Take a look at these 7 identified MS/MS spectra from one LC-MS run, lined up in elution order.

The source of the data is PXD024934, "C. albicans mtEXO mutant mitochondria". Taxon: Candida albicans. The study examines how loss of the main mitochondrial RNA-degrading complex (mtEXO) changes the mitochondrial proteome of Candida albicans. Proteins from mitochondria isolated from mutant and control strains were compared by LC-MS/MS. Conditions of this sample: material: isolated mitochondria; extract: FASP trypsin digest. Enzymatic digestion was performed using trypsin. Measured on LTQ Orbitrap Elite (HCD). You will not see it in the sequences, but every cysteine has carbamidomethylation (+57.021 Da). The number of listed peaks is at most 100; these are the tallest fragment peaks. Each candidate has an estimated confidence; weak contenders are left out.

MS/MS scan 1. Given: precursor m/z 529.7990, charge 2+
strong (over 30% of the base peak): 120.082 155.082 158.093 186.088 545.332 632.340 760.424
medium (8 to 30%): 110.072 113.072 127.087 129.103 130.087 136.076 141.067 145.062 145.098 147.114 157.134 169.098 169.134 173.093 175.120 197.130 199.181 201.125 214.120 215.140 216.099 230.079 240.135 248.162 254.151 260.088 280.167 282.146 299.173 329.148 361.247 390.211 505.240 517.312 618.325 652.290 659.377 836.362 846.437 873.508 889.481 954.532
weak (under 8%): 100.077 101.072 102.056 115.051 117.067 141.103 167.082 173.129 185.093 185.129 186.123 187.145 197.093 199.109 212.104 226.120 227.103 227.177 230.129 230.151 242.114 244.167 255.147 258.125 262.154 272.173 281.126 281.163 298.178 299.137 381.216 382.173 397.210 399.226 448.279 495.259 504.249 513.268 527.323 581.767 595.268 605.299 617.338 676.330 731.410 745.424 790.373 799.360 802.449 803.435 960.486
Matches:
- NALTNPSLTK, 99%
Ion assignments: [(129.103, "y1-H2O"), (130.087, "y1-NH3"), (147.114, "y1"), (158.093, "a2"), (186.088, "b2"), (230.151, "y2-H2O"), (248.162, "y2"), (280.167, "PSL-H2O internal"), (281.126, "NPS-H2O internal"), (281.163, "b3-H2O"), (282.146, "b3-NH3"), (298.178, "PSL internal"), (299.137, "NPS internal"), (299.173, "b3"), (361.247, "y3"), (399.226, "PSLT internal"), (448.279, "y4"), (527.323, "y5-H2O"), (545.332, "y5"), (659.377, "y6"), (760.424, "y7"), (873.508, "y8")]

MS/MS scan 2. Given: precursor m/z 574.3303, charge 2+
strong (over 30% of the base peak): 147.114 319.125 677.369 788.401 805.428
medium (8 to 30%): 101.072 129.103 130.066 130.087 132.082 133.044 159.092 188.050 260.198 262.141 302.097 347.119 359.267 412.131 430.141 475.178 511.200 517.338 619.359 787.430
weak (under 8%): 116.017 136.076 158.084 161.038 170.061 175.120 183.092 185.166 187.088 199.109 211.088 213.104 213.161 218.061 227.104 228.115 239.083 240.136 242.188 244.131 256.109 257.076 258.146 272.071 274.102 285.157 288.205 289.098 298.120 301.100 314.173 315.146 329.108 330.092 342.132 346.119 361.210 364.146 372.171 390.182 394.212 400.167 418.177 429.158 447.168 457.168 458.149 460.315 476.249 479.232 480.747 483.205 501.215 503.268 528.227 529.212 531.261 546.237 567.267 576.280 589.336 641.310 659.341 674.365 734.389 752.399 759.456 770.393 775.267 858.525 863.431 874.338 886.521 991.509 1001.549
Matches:
- RPGLSYLVDK, 90%
Ion assignments: [(129.103, "y1-H2O"), (130.087, "y1-NH3"), (136.076, "immonium Y"), (147.114, "y1"), (244.131, "y2-H2O"), (262.141, "y2"), (361.210, "y3"), (674.365, "b6"), (858.525, "a8"), (886.521, "b8"), (1001.549, "b9")]

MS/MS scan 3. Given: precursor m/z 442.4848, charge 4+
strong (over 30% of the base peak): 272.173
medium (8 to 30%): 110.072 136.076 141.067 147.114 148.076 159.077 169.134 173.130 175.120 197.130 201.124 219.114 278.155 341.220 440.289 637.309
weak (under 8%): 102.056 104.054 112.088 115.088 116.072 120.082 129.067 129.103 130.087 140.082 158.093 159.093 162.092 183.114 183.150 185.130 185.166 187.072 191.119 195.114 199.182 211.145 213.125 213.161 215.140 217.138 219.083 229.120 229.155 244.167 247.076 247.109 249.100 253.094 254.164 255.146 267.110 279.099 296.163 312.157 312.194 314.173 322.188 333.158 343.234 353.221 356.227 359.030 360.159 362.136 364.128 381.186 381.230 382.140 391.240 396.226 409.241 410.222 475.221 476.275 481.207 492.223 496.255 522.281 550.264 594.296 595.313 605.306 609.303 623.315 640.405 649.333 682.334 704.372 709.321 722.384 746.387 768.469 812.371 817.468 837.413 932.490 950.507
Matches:
- ADLVEHDKLPVYDPR, 90%
Ion assignments: [(102.056, "immonium E"), (110.072, "immonium H"), (112.088, "immonium R-NH3"), (136.076, "immonium Y"), (158.093, "y1-NH3"), (159.077, "a2"), (175.120, "y1"), (187.072, "b2"), (254.164, "y2-H2O"), (255.146, "y2-NH3"), (272.173, "y2"), (364.128, "EHD-H2O internal"), (382.140, "EHD internal"), (475.221, "PVYD internal"), (481.207, "VEHD internal"), (550.264, "y4"), (649.333, "y5"), (746.387, "y6")]

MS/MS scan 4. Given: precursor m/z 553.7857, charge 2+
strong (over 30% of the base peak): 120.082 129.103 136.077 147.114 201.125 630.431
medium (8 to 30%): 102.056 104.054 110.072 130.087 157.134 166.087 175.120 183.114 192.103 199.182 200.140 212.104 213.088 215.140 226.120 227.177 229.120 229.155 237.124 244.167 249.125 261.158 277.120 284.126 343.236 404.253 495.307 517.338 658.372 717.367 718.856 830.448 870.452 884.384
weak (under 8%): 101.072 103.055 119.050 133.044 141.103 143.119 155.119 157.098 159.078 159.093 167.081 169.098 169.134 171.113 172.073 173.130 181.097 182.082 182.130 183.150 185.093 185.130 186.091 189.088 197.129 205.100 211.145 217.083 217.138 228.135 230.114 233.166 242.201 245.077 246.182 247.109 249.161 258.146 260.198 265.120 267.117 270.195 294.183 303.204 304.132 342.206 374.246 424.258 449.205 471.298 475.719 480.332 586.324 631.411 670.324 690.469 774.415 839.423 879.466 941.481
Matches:
- FEIMDGAPVK, 99%
Ion assignments: [(102.056, "immonium E"), (104.054, "immonium M"), (120.082, "immonium F"), (129.103, "y1-H2O"), (130.087, "y1-NH3"), (147.114, "y1"), (226.120, "GAP internal"), (229.155, "y2-NH3"), (246.182, "y2"), (249.125, "a2"), (277.120, "b2"), (343.236, "y3"), (471.298, "y5"), (586.324, "y6"), (717.367, "y7"), (830.448, "y8"), (941.481, "y9-H2O")]

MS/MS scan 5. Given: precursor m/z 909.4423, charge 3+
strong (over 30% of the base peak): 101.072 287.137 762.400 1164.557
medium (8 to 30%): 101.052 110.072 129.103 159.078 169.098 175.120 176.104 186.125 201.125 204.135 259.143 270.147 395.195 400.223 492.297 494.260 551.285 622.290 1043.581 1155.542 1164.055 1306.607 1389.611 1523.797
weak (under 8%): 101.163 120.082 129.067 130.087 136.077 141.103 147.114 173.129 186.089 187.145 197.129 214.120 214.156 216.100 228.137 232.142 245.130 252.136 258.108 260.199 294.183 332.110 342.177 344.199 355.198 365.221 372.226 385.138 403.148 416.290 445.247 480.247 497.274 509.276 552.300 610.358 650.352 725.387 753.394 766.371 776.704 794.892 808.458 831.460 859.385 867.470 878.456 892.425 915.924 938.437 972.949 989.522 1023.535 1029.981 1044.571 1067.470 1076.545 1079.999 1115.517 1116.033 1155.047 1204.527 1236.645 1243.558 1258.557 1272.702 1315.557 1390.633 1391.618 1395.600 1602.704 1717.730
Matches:
- TGQIPATLNLDNVGQHEGDEQSQFK, 99%
Ion assignments: [(101.072, "immonium Q"), (110.072, "immonium H"), (120.082, "immonium F"), (129.103, "y1-H2O"), (130.087, "y1-NH3"), (147.114, "y1"), (159.078, "b2"), (252.136, "PAT-H2O internal"), (259.143, "a3"), (270.147, "PAT internal"), (287.137, "b3"), (294.183, "y2"), (372.226, "a4"), (400.223, "b4"), (480.247, "b5-NH3"), (497.274, "b5"), (509.276, "y4"), (551.285, "b6-NH3"), (610.358, "PATLNL internal"), (766.371, "y6"), (859.385, "y15^2+"), (915.924, "y16^2+"), (938.437, "y8"), (972.949, "y17^2+"), (1067.470, "y9"), (1079.999, "y19^2+"), (1115.517, "y20^2+"), (1155.047, "y21-H2O^2+"), (1155.542, "y21-NH3^2+"), (1164.055, "y21^2+"), (1164.557, "y21^2+ isotope"), (1204.527, "y10"), (1315.557, "y11-NH3"), (1389.611, "y12"), (1602.704, "y14"), (1717.730, "y15")]

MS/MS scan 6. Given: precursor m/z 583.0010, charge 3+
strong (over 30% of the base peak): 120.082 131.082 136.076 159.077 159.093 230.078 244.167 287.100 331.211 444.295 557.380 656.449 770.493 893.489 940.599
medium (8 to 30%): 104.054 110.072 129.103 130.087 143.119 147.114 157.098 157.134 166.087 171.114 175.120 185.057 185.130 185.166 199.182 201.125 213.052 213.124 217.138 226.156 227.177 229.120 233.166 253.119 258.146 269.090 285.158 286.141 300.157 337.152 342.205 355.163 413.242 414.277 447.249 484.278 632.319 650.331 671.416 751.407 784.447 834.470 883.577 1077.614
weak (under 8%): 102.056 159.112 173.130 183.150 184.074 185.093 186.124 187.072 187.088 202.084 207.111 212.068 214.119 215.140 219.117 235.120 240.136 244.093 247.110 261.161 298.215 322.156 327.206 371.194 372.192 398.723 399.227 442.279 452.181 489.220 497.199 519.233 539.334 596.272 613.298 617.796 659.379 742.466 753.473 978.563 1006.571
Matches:
- SAVADLLALPHSQSIPK, 99%
Ion assignments: [(110.072, "immonium H"), (129.103, "y1-H2O"), (130.087, "y1-NH3"), (131.082, "a2"), (147.114, "y1"), (159.077, "b2"), (226.156, "y2-H2O"), (240.136, "b3-H2O"), (244.167, "y2"), (258.146, "b3"), (398.723, "y7^2+"), (447.249, "y8^2+"), (659.379, "y6"), (893.489, "y8"), (1006.571, "y9"), (1077.614, "y10")]

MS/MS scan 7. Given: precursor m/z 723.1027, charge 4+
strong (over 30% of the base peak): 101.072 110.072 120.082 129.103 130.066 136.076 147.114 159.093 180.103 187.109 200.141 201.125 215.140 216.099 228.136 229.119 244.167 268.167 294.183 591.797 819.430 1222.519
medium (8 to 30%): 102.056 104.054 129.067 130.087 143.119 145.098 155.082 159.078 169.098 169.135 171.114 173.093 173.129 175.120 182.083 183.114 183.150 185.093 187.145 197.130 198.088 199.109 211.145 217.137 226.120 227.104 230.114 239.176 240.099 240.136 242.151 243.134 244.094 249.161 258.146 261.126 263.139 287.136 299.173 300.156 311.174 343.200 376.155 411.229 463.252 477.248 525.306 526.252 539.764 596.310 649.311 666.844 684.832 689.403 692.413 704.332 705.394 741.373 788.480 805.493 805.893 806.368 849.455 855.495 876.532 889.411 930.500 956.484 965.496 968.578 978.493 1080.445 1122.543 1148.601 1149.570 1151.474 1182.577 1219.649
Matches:
- ATIYDQSTGQTIELADPEHPELADFK, 90%
Ion assignments: [(101.072, "immonium Q"), (102.056, "immonium E"), (110.072, "immonium H"), (120.082, "immonium F"), (129.103, "y1-H2O"), (130.087, "y1-NH3"), (136.076, "immonium Y"), (145.098, "a2"), (147.114, "y1"), (155.082, "b2-H2O"), (173.093, "b2"), (268.167, "b3-H2O"), (287.136, "TGQ internal"), (294.183, "y2"), (300.156, "LAD internal"), (343.200, "QTI internal"), (411.229, "PELA internal"), (477.248, "HPEL internal"), (526.252, "PELAD internal"), (591.797, "y10^2+"), (649.311, "y11^2+"), (684.832, "y12^2+"), (741.373, "y13^2+"), (805.893, "y14^2+"), (819.430, "y7"), (956.484, "y8"), (1182.577, "y10")]